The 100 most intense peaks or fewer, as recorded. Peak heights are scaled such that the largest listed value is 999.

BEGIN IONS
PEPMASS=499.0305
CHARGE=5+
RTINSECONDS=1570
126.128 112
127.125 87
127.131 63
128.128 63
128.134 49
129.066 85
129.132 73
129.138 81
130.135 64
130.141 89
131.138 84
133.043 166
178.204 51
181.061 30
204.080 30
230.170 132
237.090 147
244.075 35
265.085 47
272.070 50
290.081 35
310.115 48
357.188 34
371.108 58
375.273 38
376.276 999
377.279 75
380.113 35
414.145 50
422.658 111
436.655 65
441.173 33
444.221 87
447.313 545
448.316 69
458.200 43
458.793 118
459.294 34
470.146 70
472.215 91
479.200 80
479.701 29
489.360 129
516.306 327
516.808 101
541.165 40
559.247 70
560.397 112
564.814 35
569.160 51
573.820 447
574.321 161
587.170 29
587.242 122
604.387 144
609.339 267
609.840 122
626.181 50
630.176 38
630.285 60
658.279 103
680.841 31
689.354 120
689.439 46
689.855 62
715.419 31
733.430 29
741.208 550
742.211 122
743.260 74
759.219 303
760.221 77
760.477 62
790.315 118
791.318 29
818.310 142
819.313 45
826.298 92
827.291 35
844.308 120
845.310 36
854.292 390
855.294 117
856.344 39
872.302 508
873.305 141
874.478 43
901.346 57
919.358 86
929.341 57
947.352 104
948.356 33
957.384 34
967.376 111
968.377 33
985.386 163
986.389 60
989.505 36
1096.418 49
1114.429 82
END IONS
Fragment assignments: 376.276 y1 +K[+229.1629]; 447.313 y2 +A; 560.397 y3 +L; 689.439 y4 +E; 760.477 y5 +A; 458.793 y6++ +R; 516.306 y7++ +D; 573.820 y8++ +D; 609.339 y9++ +A; 689.354 y10++ +C[+57.0215]; 290.081 b2 +EC[+57.0215]; 587.170 b4 +C[+57.0215]H; 759.219 b6 +GD; 380.113 b6++; 872.302 b7 +L; 436.655 b7++; 985.386 b8 +L; 1114.429 b9 +E; 564.814 y8-H2O++; 680.841 y10-NH3++; 272.070 b2-H2O; 569.160 b4-H2O; 626.181 b5-H2O; 741.208 b6-H2O; 371.108 b6-H2O++; 854.292 b7-H2O; 967.376 b8-H2O; 1096.418 b9-H2O; 844.308 a7; 310.115 internal-HGD; 357.188 internal-RAE; 458.200 internal-ADDR; 470.146 internal-C[+57.0215]HGD; 472.215 internal-DRAE; 133.043 immonium C(cam); 230.170 tag ion; 126.128 tag reporter; 127.125 tag reporter; 127.131 tag reporter; 128.128 tag reporter; 128.134 tag reporter; 129.132 tag reporter; 129.138 tag reporter; 130.135 tag reporter; 130.141 tag reporter; 131.138 tag reporter; 377.279 y1 isotope; 448.316 y2 isotope; 459.294 y6++ isotope; 516.808 y7++ isotope; 574.321 y8++ isotope; 609.840 y9++ isotope; 689.855 y10++ isotope; 742.211 b6-H2O isotope; 760.221 b6 isotope; 845.310 a7 isotope; 855.294 b7-H2O isotope; 873.305 b7 isotope; 968.377 b8-H2O isotope; 986.389 b8 isotope
Sequence: EC[+57.0215]C[+57.0215]HGDLLEC[+57.0215]ADDRAELAK[+229.1629]
Confidence: 99%
Modified residues: carbamidomethylation on C2, carbamidomethylation on C3, carbamidomethylation on C10 and a TMT 6/10/11-plex tag on K19 | Elemental formula: C97[13C]4H164N29[15N]O37S3 | Theoretical neutral mass: 2490.1140 Da | Mass error: +0.8 ppm | Bond coverage: 15 of 18 | Precursor neutral mass: 2490.116 Da | Stretches of unproven order: E1-C2, C3-H4, G5-D6

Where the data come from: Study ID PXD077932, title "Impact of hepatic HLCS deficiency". Taxon: Mus musculus. Conditions of this sample: run type: fraction series; material: liver; genotype: Hlcs floxed; time: 24 h fasted; tmt mix: eGFP-injected control and iCre-injected Hlcs liver knockout; fraction: 1. Protease used: trypsin. Fragment spectra were generated by HCD and measured on Orbitrap Fusion Lumos.